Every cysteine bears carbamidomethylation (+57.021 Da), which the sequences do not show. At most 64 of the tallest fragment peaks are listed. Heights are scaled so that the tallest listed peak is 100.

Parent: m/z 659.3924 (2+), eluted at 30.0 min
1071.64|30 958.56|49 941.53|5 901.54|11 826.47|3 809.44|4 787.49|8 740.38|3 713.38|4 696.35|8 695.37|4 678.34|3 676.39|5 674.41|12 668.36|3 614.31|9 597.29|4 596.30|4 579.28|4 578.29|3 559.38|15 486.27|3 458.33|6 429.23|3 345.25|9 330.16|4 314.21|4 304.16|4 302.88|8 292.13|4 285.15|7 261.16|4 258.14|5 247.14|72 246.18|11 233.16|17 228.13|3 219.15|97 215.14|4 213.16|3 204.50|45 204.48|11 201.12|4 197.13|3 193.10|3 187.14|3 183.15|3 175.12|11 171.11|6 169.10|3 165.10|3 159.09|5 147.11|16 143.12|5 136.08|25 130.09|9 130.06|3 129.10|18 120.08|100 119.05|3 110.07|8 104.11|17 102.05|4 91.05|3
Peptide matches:
- VFIGNLN[Deamidated]TLVVK | 99%
Modifications: deamidation on N7
Calculated mass: 1316.7704 Da
Intensity explained: 70%
Cleavages seen: 10 of 11
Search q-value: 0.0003
Taxon: Mus musculus
Precursor neutral mass: 1316.770 Da
Peaks accounted for: 120.08: F immonium; 219.15: a(2); 247.14: b(2); 958.56: y(9); 1071.64: y(10); 129.10: y(1)-H2O; 233.16: FI-CO internal; 147.11: y(1); 559.38: y(5); 674.41: y(6); 901.54: y(8); 246.18: y(2); 345.25: y(3); 130.09: y(1)-NH3; 787.49: y(7); 285.15: IGN internal; 458.33: y(4); 171.11: IG internal; 143.12: IG-CO internal; 941.53: y(9)-NH3; 215.14: TL internal; 261.16: FI internal; 330.16: LN[Deamidated]T internal; 314.21: TLV internal; 429.23: N[Deamidated]TLV internal; 187.14: TL-CO internal; 228.13: NL internal; 213.16: LV internal; 197.13: TL-H2O internal

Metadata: The specimen is from Mus musculus. Sample conditions: treatment: anti-MCCA antibody pull-down. Enzymatic digestion was performed using trypsin. Mass spectrometer: Q Exactive. Fragmentation method: HCD.